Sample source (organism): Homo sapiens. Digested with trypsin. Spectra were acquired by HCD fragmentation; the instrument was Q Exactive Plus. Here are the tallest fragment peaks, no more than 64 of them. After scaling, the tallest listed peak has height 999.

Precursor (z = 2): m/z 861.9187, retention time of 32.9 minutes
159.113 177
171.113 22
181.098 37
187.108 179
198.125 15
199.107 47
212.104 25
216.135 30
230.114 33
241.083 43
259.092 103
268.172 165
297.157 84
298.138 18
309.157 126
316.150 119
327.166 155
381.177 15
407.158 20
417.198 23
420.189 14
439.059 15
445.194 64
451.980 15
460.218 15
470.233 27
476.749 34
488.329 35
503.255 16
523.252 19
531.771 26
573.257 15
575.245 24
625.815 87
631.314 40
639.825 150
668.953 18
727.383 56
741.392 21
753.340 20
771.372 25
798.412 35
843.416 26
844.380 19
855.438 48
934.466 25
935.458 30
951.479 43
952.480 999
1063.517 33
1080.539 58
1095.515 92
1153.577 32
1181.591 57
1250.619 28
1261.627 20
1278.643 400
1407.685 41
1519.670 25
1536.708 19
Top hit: SVEEPTQPGGTGLSDSR(+6.02)
Assignment confidence: 0.99
Other possibilities: none close
Mass error: +3.8 ppm; Intensity explained: 81%; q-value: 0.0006; Order not shown by the fragments: S1-V2, T11-L13, S14-D15, S16-R17
Fragment ions: a2 (159.11), internal GL (171.11), internal PT-H2O (181.10), b2 (187.11), internal PT (199.11), internal PGG (212.10), internal TQ (230.11), internal EE-H2O (241.08), internal EE (259.09), y2 (268.17), b3-H2O (298.14), internal PTQ-H2O (309.16), b3 (316.15), internal PTQ (327.17), a4 (417.20), b4 (445.19), y4 (470.23), y10++ (476.75), y11-H2O++ (531.77), y13-NH3++ (631.31), y13++ (639.83), y7 (741.39), b7-H2O (753.34), y8 (798.41), y9 (855.44), y10-H2O (934.47), y10-NH3 (935.46), y10 (952.48), y11-NH3 (1063.52), y11 (1080.54), y12 (1181.59), y13-NH3 (1261.63), y13 (1278.64), y14 (1407.69), y15 (1536.71)